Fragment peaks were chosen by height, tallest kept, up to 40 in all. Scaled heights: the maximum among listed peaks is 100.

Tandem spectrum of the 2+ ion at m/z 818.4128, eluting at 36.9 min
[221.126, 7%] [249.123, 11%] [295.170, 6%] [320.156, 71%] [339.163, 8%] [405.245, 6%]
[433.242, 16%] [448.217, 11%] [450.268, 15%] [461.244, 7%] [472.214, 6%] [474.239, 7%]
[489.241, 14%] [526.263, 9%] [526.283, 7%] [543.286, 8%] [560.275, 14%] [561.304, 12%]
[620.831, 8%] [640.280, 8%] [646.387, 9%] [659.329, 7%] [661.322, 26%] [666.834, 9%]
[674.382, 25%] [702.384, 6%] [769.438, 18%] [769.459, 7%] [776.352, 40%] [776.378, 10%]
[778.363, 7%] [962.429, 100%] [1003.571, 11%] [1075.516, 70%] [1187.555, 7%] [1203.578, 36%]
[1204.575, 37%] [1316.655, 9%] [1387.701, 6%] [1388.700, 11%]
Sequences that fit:
* TFALQLWDTAGQER, probability 99%
Precursor error: +3.5 ppm | Matched intensity: 75% | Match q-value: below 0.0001 | Observed mass: 1634.811 Da | Residues whose order the peaks leave open: T1-F2, G11-R14
Labelled peaks: {"489.24": "y4", "560.28": "y5", "661.32": "y6", "776.35": "y7", "962.43": "y8", "1075.52": "y9", "1203.58": "y10", "1316.66": "y11", "1387.70": "y12", "249.12": "b2", "320.16": "b3", "433.24": "b4", "561.30": "b5", "674.38": "b6", "472.21": "y4-NH3", "543.29": "b5-H2O", "1187.56": "b11-NH3", "221.13": "a2", "646.39": "a6", "1204.58": "y10 13C"}

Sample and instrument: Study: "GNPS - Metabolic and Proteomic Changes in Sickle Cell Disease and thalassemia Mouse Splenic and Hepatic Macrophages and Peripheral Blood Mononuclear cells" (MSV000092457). Organism(s): Mus musculus. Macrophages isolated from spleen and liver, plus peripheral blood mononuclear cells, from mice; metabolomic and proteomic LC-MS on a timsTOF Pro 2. Sample conditions: material: spleen macrophages; health: beta-thalassemia; genotype: Hbbth3/+ (heterozygous beta1/beta2 globin deletion). Digested with trypsin. The mass spectrometer used for acquisition was timsTOF Pro 2.